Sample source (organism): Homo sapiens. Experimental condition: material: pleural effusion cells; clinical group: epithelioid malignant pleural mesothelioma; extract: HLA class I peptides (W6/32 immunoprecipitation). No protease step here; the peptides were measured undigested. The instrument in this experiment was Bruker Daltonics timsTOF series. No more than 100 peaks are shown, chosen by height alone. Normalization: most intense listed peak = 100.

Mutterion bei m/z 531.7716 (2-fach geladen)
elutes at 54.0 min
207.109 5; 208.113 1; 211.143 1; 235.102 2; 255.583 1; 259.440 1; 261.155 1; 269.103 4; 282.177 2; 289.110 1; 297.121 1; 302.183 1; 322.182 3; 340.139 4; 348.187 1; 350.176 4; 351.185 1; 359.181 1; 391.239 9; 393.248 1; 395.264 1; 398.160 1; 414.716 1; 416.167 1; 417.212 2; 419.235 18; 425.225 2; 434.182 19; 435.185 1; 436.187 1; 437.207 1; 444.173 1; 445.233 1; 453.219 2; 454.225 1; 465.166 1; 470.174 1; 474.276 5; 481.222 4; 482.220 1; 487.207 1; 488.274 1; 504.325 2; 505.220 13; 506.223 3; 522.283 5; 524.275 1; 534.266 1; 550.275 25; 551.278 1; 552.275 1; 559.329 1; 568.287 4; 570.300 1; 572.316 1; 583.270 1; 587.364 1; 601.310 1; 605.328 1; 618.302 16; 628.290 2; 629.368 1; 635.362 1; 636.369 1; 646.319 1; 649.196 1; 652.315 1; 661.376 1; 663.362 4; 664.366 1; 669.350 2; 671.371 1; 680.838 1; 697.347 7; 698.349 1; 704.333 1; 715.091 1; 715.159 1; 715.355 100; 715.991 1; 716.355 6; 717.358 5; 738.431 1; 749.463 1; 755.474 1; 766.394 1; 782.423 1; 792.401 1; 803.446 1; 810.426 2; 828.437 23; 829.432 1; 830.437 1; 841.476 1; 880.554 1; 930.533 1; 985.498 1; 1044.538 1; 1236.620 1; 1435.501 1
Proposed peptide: SFLPLAHMF, probability 0.99
Molecular formula: C52H75N11O11S
Monoisotopic mass: 1061.5368 Da
Error: -7.7 ppm
Bonds covered: 6 of 8
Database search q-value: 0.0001
Residues whose order the peaks leave open: S1-F2, M8-F9
Matched peaks: 297.121 y2, 434.182 y3, 505.220 y4, 618.302 y5, 715.355 y6, 828.437 y7, 414.716 y7++, 235.102 b2, 348.187 b3, 629.368 b6, 416.167 y3-H2O, 487.207 y4-H2O, 207.109 a2, 211.143 internal LP, 261.155 internal FL, 269.103 internal HM, 282.177 internal PLA, 322.182 internal LAH, 340.139 internal AHM, 395.264 internal LPLA, 419.235 internal PLAH, 453.219 internal LAHM, 550.275 internal PLAHM, 208.113 a2 isotope, 435.185 y3 isotope, 436.187 y3 2nd isotope, 454.225 internal LAHM isotope, 506.223 y4 isotope, 551.278 internal PLAHM isotope, 552.275 internal PLAHM 2nd isotope, 716.355 y6 isotope, 717.358 y6 2nd isotope, 829.432 y7 isotope